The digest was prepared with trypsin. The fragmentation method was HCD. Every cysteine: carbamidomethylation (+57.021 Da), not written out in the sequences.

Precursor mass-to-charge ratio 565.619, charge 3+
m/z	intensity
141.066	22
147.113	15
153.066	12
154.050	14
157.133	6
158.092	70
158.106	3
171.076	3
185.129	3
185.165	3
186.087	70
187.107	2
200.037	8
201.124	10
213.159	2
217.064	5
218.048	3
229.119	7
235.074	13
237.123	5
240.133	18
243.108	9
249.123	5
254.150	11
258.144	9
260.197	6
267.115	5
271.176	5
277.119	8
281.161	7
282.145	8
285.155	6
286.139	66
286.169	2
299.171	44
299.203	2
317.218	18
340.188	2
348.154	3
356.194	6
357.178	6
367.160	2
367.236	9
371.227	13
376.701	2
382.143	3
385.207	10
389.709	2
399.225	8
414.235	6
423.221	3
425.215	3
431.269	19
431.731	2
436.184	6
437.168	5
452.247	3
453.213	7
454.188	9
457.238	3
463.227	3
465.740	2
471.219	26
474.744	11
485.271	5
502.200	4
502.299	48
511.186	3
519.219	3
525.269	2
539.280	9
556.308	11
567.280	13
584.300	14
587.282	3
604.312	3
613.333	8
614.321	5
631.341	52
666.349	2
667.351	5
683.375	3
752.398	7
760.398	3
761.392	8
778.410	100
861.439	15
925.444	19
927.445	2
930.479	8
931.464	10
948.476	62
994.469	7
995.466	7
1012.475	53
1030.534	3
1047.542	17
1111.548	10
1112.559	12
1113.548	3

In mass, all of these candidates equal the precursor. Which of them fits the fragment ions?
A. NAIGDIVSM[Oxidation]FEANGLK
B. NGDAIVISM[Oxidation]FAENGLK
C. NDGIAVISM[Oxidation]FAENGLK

The answer is A, NAIGDIVSM[Oxidation]FEANGLK. Matched ions (b and y): 17 for A, 12 for B and 12 for C.

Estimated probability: 99%
Matched peaks: 147.113 = y1+, 157.133 = int AI-CO, 158.092 = a2+, 185.129 = int AI, 185.165 = int IV-CO, 186.087 = b2+, 187.107 = int VS, 201.124 = int DI-CO, 213.159 = int IV, 217.064 = int SM[Oxidation]-H2O, 229.119 = int DI, 235.074 = int SM[Oxidation], 243.108 = int ANG, 249.123 = int FE-CO, 260.197 = y2+, 271.176 = a3+, 277.119 = int FE, 281.161 = b3-H2O+, 282.145 = b3-NH3+, 285.155 = int NGL, 286.139 = int IGD, 299.171 = b3+, 317.218 = y3+, 348.154 = int FEA, 356.194 = b4+, 357.178 = int AIGD, 382.143 = int SM[Oxidation]F, 385.207 = int GDIV, 389.709 = y7++, 399.225 = int IGDI, 414.235 = y4-NH3+, 453.213 = b5-H2O+, 463.227 = y8++, 471.219 = b5+, 485.271 = y5-NH3+, 502.299 = y5+, 511.186 = int SM[Oxidation]FE, 556.308 = a6+, 567.280 = b6-NH3+, 584.300 = b6+, 604.312 = y11-NH3++, 613.333 = y6-H2O+, 614.321 = y6-NH3+, 631.341 = y6+, 666.349 = b7-NH3+, 683.375 = b7+, 752.398 = b8-H2O+, 760.398 = y7-H2O+, 778.410 = y7+, 925.444 = y8+, 948.476 = y9-CH4SO+, 994.469 = y9-H2O+, 995.466 = y9-H2O+ iso1, 1012.475 = y9+, 1047.542 = y10-CH4SO+, 1111.548 = y10+, 1112.559 = y10+ iso1